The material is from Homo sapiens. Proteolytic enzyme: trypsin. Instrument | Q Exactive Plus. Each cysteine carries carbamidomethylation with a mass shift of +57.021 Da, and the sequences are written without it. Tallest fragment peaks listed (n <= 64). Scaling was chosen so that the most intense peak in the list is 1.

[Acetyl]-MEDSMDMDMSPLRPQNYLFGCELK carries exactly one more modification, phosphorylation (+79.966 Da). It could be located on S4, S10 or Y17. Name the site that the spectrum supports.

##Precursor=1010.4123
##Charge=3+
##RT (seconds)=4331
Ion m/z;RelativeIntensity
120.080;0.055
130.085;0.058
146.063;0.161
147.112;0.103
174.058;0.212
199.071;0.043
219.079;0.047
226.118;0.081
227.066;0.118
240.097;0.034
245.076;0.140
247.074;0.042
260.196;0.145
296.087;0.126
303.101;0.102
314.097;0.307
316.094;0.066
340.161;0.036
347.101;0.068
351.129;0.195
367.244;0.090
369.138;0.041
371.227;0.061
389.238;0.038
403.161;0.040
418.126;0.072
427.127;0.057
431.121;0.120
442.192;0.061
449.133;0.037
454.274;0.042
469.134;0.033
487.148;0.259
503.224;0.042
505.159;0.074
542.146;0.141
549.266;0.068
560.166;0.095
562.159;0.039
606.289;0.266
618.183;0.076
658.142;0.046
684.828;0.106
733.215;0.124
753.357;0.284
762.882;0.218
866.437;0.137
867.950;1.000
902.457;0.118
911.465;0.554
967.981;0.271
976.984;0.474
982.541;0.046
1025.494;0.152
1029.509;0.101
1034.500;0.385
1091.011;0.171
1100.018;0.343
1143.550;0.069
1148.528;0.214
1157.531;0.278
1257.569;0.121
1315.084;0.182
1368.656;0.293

It sits on S4: [Acetyl]-MEDS[Phospho]MDMDMSPLRPQNYLFGCELK. S4 accounts for y15^2+ at 911.465, y16^2+ at 976.984 and y17^2+ at 1034.500, which S10 cannot do. y14^2+ at 867.950, y15^2+ at 911.465 and y16^2+ at 976.984 can be explained by S4 but not by Y17.

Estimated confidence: fairly high
Alternative assignments: [Acetyl]-MEDSMDMDMS[Phospho]PLRPQNYLFGCELK - very low
Labelled peaks for the first candidate:
- 867.950: y14^2+
- 911.465: y15^2+
- 976.984: y16^2+
- 1034.500: y17^2+
- 1100.018: y18^2+
- 1368.656: y11
- 753.357: y6
- 1157.531: y19^2+
- 967.981: y16-H2O^2+
- 606.289: y5
- 487.148: b4-H3PO4
- 762.882: y12^2+
- 1148.528: y19-H2O^2+
- 174.058: b1
- 1315.084: y22-H3PO4^2+
- 1091.011: y18-H2O^2+
- 146.063: a1
- 1025.494: y17-H2O^2+
- 260.196: y2
- 245.076: int ED
- 866.437: y7
- 733.215: b6-H3PO4
- 1257.569: y21-H3PO4^2+
- 227.066: int ED-H2O
- 902.457: y15-H2O^2+
- 684.828: y11^2+
- 147.112: y1
- 303.101: b2
- 1029.509: y8
- 367.244: int PLR
- 226.118: int PQ
- 618.183: b5-H3PO4
- 418.126: b3
- 1143.550: y9
- 549.266: y4
- 347.101: int GCE
- 371.227: y3-H2O
- 130.085: y1-NH3
- 120.080: immonium F
- 219.079: int MS
- 503.224: int PQNY
- 247.074: int MD
- 454.274: int SPLR
- 403.161: int CEL
- 389.238: y3
- 340.161: int PQN